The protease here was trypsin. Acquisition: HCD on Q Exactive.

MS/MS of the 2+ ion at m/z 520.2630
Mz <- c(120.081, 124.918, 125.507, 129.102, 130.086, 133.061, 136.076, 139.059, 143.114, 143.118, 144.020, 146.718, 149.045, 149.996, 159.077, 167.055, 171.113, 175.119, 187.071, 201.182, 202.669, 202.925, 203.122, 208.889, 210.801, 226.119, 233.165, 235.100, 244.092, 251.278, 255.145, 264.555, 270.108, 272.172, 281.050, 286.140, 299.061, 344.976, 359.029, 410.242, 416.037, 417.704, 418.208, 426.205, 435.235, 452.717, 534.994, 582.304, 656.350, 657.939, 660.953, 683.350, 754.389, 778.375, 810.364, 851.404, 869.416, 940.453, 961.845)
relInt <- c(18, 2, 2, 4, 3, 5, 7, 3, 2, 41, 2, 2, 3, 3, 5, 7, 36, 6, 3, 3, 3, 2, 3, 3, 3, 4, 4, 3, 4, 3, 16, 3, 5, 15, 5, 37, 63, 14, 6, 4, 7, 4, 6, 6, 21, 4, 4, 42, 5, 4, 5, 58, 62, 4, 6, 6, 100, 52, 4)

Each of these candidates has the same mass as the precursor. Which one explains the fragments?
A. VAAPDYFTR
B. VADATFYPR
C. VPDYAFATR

Choice B, VADATFYPR. Matches among the b and y ions: 4 for A, 10 for B and 2 for C.

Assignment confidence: firm
Ions assigned:
175.119 y1
272.172 y2
435.235 y3
582.304 y4
683.350 y5
754.389 y6
869.416 y7
940.453 y8
171.113 b2
286.140 b3
255.145 y2-NH3
418.208 y3-NH3
851.404 y7-H2O
426.205 y7-H2O^2
143.118 a2
159.077 internal AD-CO
187.071 internal AD
120.081 imm. F
136.076 imm. Y